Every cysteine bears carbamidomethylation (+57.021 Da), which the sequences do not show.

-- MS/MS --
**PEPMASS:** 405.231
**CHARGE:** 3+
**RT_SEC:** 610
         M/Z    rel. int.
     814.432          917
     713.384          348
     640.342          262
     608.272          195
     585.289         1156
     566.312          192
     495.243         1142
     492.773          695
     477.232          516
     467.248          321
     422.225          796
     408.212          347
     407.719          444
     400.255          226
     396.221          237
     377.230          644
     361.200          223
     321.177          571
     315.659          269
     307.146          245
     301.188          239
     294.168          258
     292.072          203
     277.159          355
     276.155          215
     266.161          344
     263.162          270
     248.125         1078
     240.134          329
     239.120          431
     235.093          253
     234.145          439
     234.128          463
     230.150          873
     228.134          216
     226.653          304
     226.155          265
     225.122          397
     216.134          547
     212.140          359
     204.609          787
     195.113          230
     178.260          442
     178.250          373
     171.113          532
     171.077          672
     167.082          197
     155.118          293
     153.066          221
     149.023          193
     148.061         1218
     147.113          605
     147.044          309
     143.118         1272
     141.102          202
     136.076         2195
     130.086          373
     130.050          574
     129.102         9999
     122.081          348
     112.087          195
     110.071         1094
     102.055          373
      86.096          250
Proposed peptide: TKAVTKYTSSK
Conf.: 99%
Mods: none
Share of listed intensity explained: 51%
Order not fixed by the main ion series: T1-K2
Fragment assignments: 129.10 (y1-H2O) | 136.08 (Imm-Y) | 585.29 (y5) | 814.43 (y7) | 230.15 (b2) | 422.23 (y4) | 492.77 (y9^2) | 147.11 (y1) | 321.18 (y3) | 216.13 (y2-H2O) | 407.72 (y7^2) | 234.15 (y2) | 130.09 (y1-NH3) | 212.14 (b2-H2O) | 713.38 (y6) | 301.19 (b3) | 400.26 (b4)

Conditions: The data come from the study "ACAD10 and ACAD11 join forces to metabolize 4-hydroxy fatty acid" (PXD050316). organism=Homo sapiens. Sample conditions: material: cell lysate affinity pull-down; extract: anti-HA pull-down. Digestion was done with Glu-C. Data were collected with HCD fragmentation on Orbitrap Fusion Lumos.